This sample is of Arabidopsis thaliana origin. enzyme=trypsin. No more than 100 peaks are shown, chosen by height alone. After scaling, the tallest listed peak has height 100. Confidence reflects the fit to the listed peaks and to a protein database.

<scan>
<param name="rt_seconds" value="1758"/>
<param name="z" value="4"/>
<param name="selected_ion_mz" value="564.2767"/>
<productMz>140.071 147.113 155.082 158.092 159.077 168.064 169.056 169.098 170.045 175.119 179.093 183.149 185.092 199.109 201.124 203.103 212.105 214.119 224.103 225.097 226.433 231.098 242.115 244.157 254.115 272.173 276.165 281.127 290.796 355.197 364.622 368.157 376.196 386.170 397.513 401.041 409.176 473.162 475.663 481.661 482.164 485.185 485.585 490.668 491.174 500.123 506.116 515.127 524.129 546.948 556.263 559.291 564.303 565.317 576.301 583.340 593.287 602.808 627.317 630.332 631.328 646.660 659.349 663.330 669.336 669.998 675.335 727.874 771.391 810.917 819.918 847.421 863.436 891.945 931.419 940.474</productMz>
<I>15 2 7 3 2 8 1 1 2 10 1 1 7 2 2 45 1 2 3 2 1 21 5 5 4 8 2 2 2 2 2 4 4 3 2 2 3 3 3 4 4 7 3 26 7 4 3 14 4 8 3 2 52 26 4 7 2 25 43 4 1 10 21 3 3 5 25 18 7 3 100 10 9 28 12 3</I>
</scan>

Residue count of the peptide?
Length: 23 residues.

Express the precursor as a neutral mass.
It comes to 2253.078 Da, via (m/z − 1.00728) × 4.

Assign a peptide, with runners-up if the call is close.
TESGPGSPSHLSNRPSSGGSVTR
Probability: 99%
Close rivals: none found

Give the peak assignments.
819.918	y16(2+)
203.103	a2
627.317	y19(3+)
891.945	y18(2+)
602.808	y12(2+)
675.335	y21(3+)
231.098	b2
659.349	y13(2+)
727.874	y14(2+)
931.419	b20-H2O(2+)
175.119	y1
847.421	y9
863.436	y17(2+)
546.948	y16(3+)
771.391	y15(2+)
185.092	internal SP
155.082	internal GP
242.115	internal SGP
576.301	y6
224.103	internal SGP-H2O
940.474	y19(2+)
810.917	y16-H2O(2+)
386.170	internal PSSGG
485.585	y14(3+)
158.092	y1-NH3
559.291	y11(2+)
201.124	internal LS
225.097	internal SH
276.165	y2
212.105	internal GPG

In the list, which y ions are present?
y1, y2, y6, y9, y11, y12, y13, y14, y15, y16, y17, y18, y19 and y21.

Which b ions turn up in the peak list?
b2.

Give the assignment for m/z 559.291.
That's y11(2+) at m/z 559.291, in other words the last 11 residues (NRPSSGGSVTR), charge 2+.